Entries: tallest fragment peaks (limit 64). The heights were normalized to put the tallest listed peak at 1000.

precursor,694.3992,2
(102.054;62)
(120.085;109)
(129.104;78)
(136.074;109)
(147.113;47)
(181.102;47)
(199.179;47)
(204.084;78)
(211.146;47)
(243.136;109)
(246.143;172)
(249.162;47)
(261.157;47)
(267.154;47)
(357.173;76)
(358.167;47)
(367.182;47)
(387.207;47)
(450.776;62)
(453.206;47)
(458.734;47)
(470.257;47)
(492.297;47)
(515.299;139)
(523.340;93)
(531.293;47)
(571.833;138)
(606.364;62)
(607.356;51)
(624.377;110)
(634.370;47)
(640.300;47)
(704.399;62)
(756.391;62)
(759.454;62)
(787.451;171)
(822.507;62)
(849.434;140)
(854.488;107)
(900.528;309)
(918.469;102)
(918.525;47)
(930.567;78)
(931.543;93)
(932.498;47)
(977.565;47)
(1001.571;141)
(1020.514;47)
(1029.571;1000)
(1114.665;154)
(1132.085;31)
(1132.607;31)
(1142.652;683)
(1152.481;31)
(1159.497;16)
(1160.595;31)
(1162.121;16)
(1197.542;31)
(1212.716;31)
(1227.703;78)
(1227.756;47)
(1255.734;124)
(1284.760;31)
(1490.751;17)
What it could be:
1. GRVPITYLELLN (99%)
Modifications: none
Elemental formula: C64H106N16O18
Monoisotopic mass: 1386.7871 Da
Precursor mass error: -2.3 ppm
Backbone bonds with an ion: 7 of 11
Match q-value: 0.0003
Order taken from the database: G1-I5
Fragment ions: y2 (246.143), b5 (523.340), b6 (624.377), b7 (787.451), b8 (900.528), b8^2 (450.776), b9 (1029.571), b9^2 (515.299), b10 (1142.652), b10^2 (571.833), b11 (1255.734), y4-H2O (470.257), b6-H2O (606.364), b6-NH3 (607.356), a7 (759.454), a9 (1001.571), a10 (1114.665), int. PI (211.146), int. LE (243.136), immonium E (102.054), immonium Y (136.074)

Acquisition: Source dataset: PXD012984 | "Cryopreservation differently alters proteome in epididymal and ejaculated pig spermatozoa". Organism(s): Sus scrofa domesticus. Recorded for this sample: material: spermatozoa. Digestion: trypsin. MS/MS acquired on TripleTOF 5600.